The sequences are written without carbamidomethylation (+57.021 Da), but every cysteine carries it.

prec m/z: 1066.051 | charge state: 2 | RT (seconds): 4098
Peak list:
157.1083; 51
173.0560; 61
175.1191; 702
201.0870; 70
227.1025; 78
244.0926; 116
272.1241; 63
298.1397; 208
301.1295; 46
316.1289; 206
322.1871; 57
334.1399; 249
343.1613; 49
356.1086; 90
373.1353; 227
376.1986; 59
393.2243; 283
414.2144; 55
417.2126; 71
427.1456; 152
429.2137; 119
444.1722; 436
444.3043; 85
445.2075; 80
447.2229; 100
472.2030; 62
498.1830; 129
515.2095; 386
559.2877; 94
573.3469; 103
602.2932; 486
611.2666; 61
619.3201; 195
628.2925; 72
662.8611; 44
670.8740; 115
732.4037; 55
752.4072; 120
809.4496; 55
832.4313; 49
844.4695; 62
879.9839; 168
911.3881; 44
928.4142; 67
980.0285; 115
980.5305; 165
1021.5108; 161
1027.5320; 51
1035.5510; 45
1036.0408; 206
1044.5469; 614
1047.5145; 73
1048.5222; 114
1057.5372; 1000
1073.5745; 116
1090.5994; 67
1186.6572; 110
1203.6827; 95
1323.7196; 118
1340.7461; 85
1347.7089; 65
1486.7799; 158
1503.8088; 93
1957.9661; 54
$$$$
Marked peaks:
ion	m/z
y1-H2O	157.1083
b1	173.0560
y1	175.1191
int AE	201.0870
b2	244.0926
int AEA	272.1241
int YH	301.1295
int AEAA	343.1613
b3	373.1353
int IYH	414.2144
b4	444.1722
y3	444.3043
b5	515.2095
y4	573.3469
b6	628.2925
y10²⁺	670.8740
y11²⁺	752.4072
y6-NH3	832.4313
y13²⁺	844.4695
y14²⁺	879.9839
b8	928.4142
y16²⁺	980.0285
y16²⁺ isotope	980.5305
prec-NH3²⁺	1057.5372
y8-NH3	1073.5745
y8	1090.5994
y9-NH3	1186.6572
y9	1203.6827
y10-NH3	1323.7196
y10	1340.7461
y11-NH3	1486.7799
y11	1503.8088
Peptide candidates:
  (+43.01)-EAEAAIYHLQLFEELRR	99%
Calculated monoisotopic mass: 2130.0858 Da
Bond coverage: 12 of 16
Protein match: Pyruvate kinase PKM (PKM, P14618)
Location: 384-400
Taxon: Homo sapiens
Measured neutral mass: 2130.087 Da
Order not shown by the fragments: Q10-E13, L15-R16

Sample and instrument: Species of origin: Homo sapiens. Experimental condition: clinical group: histologically normal; time: adult; material: CD4+ T cells; extract: basic reversed-phase peptide fractionation; method: basic reversed-phase fractionation, LTQ Orbitrap Elite; fraction: 18. Cleavage enzyme: trypsin. These are HCD spectra.